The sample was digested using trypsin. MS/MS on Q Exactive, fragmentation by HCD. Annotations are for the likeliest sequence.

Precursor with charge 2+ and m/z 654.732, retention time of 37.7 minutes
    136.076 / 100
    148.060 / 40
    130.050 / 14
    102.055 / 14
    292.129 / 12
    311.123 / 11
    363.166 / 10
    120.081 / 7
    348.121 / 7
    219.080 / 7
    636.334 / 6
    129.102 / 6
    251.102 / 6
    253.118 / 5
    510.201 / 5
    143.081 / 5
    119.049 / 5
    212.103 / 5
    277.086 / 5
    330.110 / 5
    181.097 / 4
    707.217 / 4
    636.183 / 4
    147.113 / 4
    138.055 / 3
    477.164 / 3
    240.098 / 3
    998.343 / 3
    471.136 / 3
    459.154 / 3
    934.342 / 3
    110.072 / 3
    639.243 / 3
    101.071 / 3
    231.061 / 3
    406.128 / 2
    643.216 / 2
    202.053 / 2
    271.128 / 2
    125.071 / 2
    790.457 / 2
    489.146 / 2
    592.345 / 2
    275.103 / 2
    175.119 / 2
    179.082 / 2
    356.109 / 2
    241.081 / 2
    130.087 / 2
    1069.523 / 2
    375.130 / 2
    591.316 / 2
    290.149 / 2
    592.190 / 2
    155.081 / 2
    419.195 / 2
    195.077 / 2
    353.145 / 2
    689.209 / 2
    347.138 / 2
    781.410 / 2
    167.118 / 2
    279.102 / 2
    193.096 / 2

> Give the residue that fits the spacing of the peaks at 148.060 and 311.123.
Spacing 163.063 -> tyrosine (Y), residue mass 163.063.

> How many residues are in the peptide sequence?
It contains 10 residues.

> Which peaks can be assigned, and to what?
136.076 = immonium Y, 148.060 = y_1, 130.050 = y_1-18, 102.055 = immonium E, 292.129 = b_2, 311.123 = y_2, 363.166 = b_3, 348.121 = int(AM(ox)E), 219.080 = int(AM(ox)), 510.201 = b_4, 277.086 = int(M(ox)E), 330.110 = int(AM(ox)E-18), 477.164 = int(AM(ox)EE), 998.343 = b_8, 934.342 = b_8-64, 639.243 = b_5, 101.071 = immonium Q, 231.061 = int(DD), 406.128 = int(M(ox)EE), 489.146 = int(EEDD), 275.103 = b_2-17, 347.138 = int(QAM(ox))

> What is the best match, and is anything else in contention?
YQAM(ox)EEDDYE
Estimated probability: 99%

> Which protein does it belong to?
LD46404p (Dmel\CG16753, Q9VZV8), residues 168 to 177.

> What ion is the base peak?
m/z 136.076 is assigned as immonium Y, that is, the immonium ion of tyrosine.

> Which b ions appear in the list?
b2, b3, b4, b5 and b8.